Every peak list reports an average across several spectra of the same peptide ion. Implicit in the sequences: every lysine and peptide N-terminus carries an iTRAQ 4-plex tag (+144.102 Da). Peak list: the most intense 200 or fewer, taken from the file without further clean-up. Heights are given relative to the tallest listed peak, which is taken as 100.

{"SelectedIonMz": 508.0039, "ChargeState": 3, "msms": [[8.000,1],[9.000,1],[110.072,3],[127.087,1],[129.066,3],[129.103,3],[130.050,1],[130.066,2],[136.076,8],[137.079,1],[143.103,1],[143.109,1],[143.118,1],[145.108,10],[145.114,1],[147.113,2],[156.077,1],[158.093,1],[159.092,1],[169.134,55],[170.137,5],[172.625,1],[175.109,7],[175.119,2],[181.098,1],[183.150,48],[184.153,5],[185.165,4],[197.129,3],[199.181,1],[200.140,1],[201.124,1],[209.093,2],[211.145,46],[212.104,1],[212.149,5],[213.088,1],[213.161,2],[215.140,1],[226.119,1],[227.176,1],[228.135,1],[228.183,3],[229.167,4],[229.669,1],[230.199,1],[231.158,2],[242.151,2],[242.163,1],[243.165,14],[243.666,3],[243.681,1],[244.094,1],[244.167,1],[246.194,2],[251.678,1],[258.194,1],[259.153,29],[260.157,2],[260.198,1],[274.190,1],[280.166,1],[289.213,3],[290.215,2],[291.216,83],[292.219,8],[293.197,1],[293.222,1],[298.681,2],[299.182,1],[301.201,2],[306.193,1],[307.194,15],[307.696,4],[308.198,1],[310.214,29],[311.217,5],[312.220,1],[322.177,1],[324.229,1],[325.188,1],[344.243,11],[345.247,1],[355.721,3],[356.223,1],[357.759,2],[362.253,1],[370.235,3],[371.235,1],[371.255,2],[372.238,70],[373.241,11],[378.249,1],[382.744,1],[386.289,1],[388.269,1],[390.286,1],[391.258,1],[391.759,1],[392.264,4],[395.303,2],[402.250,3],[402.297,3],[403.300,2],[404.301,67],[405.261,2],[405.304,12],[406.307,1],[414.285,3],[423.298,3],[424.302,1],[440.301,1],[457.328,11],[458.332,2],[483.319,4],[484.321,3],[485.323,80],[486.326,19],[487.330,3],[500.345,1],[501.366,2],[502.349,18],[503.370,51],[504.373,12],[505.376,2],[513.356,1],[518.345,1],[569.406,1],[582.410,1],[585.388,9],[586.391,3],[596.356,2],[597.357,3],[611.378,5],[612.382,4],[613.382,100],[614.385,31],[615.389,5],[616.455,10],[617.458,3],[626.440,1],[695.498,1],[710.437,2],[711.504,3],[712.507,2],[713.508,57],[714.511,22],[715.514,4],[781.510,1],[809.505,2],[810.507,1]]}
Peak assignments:
whole tag	145.108
internal PV-CO	169.134
internal PV-CO iso1	170.137
internal PI-CO	183.150
internal PI-CO iso1	184.153
internal IV-CO	185.165
internal PV	197.129
internal IL-CO	199.181
internal PI	211.145
internal PI iso1	212.149
internal IV	213.161
internal QP	226.119
internal IL	227.176
a1	231.158
internal LQ	242.151
b1	259.153
b1 iso1	260.157
y1-NH3	274.190
y1	291.216
y1 iso1	292.219
y1 iso2	293.222
internal VPI	310.214
internal VPI iso1	311.217
internal VPI iso2	312.220
internal QPV	325.188
a2	344.243
a2 iso1	345.247
b2	372.238
b2 iso1	373.241
y2-H2O	386.289
y2	404.301
y2 iso1	405.304
y2 iso2	406.307
internal PIVI	423.298
internal PIVI iso1	424.302
a3	457.328
a3 iso1	458.332
b3	485.323
b3 iso1	486.326
b3 iso2	487.330
y3	503.370
y3 iso1	504.373
y3 iso2	505.376
a4	585.388
a4 iso1	586.391
b4-NH3	596.356
b4	613.382
b4 iso1	614.385
b4 iso2	615.389
y4	616.455
y4 iso1	617.458
b5	710.437
y5	713.508
y5 iso1	714.511
y5 iso2	715.514
a6	781.510
b6	809.505
b6 iso1	810.507
Leading candidate: NILQPVPIVIK, 99%
Formula: C67[13C]6H128N16[15N]2O16
Order not shown by the fragments: none

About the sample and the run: The analysed material came from Plasmodium falciparum. Acquired with HCD fragmentation.